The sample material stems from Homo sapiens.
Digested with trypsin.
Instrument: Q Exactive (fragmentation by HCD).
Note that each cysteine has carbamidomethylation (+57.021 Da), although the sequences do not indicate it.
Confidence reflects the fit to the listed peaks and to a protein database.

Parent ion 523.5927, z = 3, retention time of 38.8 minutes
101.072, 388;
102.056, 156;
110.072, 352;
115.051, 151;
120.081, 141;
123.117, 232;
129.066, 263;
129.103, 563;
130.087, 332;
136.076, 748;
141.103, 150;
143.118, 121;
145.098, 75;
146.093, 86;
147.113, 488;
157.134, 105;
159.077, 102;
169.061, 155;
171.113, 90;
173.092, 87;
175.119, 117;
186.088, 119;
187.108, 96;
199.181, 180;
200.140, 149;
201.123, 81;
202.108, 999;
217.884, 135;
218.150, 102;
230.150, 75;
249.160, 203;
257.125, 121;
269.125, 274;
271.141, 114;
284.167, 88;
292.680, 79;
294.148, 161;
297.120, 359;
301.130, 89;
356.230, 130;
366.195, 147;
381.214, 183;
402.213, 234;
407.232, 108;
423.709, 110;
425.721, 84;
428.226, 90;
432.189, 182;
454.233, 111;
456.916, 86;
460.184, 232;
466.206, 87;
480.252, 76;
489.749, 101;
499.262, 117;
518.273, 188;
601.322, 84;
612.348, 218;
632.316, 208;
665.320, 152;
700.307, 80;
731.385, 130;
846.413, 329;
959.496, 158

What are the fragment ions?
136.076 -> immonium Y; 129.103 -> y1-H2O; 147.113 -> y1; 297.120 -> b4-H2O; 130.087 -> y1-NH3; 460.184 -> b5-H2O; 294.148 -> y2; 102.056 -> a1; 169.061 -> b2-H2O; 665.320 -> y5; 186.088 -> int. GGA; 454.233 -> y6^2; 407.232 -> y3; 159.077 -> a2; 489.749 -> y7^2; 601.322 -> y5-CH4SO; 230.150 -> y2-CH4SO

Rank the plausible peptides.
EGGAYIAK(+114.04)EEIM(+15.99)K
Estimated probability: 99%

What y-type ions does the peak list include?
y1, y2, y3, y5, y6 and y7.

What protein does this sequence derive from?
Terminal nucleotidyltransferase 4A (TENT4A, Q5XG87), residues 455 to 467.

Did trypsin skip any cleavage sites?
No site was missed.

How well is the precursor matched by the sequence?
theoretical_mz=523.5923; error=+0.7 ppm.